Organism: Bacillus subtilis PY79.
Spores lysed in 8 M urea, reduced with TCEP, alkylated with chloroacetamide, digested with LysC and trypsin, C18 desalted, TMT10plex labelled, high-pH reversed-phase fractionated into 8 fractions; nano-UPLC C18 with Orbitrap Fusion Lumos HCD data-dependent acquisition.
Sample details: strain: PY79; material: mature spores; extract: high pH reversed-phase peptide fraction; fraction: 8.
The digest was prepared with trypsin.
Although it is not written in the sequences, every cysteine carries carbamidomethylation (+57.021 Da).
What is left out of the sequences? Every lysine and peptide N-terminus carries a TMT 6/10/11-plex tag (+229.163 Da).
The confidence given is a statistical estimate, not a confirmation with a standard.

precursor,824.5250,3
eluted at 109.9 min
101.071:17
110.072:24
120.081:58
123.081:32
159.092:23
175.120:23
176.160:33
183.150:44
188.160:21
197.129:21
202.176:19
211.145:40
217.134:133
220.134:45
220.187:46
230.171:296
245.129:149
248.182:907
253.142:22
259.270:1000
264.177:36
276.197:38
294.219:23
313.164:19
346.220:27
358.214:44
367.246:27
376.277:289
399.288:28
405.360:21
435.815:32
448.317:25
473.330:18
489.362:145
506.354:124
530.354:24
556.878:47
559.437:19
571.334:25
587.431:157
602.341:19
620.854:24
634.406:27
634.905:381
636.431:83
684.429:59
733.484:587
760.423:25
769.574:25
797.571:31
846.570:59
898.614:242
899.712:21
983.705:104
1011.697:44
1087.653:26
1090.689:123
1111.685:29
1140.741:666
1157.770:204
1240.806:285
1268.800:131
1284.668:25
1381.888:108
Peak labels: 101.071 (immonium Q), 120.081 (immonium F), 183.150 (internal PI-CO), 211.145 (internal PI), 217.134 (internal PF-CO), 230.171 (whole tag), 245.129 (internal PF), 294.219 (b1^2), 358.214 (internal LPF), 367.246 (y4^2), 376.277 (y1), 399.288 (b3^2), 489.362 (y2), 506.354 (b5^2), 559.437 (a1), 587.431 (b1), 634.905 (b7^2), 636.431 (y3), 733.484 (y4), 769.574 (a3), 797.571 (b3), 846.570 (y5), 898.614 (b4), 983.705 (a5), 1011.697 (b5), 1090.689 (y7), 1140.741 (b6), 1240.806 (a7), 1268.800 (b7), 1381.888 (b8)
ID: KPITIEQLPFLPFIK
Certainty: 0.99
Close rivals: none found
Mods: only the fixed ones
Formula: C113[13C]12H202N21[15N]3O26
Calculated mass: 2470.5536 Da
Mass error: -0.2 ppm
Order not shown by the fragments: P2-I3, P9-F10